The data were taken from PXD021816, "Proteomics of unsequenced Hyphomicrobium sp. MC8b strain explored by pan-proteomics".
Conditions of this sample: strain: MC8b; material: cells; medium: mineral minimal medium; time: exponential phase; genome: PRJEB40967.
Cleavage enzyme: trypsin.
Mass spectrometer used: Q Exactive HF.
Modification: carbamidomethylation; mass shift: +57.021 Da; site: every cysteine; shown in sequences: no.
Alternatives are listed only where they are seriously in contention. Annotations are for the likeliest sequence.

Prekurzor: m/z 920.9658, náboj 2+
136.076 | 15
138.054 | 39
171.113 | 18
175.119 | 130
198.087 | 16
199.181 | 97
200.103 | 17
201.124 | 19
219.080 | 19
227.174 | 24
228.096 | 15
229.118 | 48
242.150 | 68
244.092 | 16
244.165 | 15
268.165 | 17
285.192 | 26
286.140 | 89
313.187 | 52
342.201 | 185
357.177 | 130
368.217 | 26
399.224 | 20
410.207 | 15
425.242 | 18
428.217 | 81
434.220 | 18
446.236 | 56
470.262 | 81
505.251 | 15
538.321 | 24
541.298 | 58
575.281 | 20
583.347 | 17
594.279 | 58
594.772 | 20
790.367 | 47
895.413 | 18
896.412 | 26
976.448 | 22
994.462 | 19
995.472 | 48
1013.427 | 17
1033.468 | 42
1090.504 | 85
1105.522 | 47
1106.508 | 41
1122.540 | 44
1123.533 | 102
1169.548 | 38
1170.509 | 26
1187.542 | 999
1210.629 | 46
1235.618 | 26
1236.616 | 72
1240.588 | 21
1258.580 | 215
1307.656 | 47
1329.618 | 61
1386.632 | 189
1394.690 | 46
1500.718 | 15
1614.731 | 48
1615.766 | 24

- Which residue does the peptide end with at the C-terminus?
  The residue is arginine (R).

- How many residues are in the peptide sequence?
  Its length is 18 residues.

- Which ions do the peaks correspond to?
  175.119  y1
446.236  y4
575.281  y5
790.367  y7
976.448  y8
1033.468  y9
1090.504  y10
1187.542  y11
594.279  y11(2+)
1258.580  y12
1329.618  y13
1386.632  y14
1614.731  y16
227.174  b2
342.201  b3
583.347  b6
1169.548  y11-H2O
1170.509  y11-NH3
199.181  a2
171.113  LG internal
200.103  GAA internal
201.124  ID-CO internal
229.118  ID internal
242.150  LGA internal
286.140  DLG internal
313.187  LGAA internal
357.177  DLGA internal
399.224  IDLG internal

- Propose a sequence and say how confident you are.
    IIDLGAAPGGWSQEAAER, 0.99

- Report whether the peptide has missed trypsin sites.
  None were missed.

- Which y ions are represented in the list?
  y1, y4, y5, y7, y8, y9, y10, y11, y12, y13, y14 and y16.

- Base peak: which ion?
  The peak at m/z 1187.542 is the ion y11, which here means the last 11 residues (PGGWSQEAAER), charge 1+.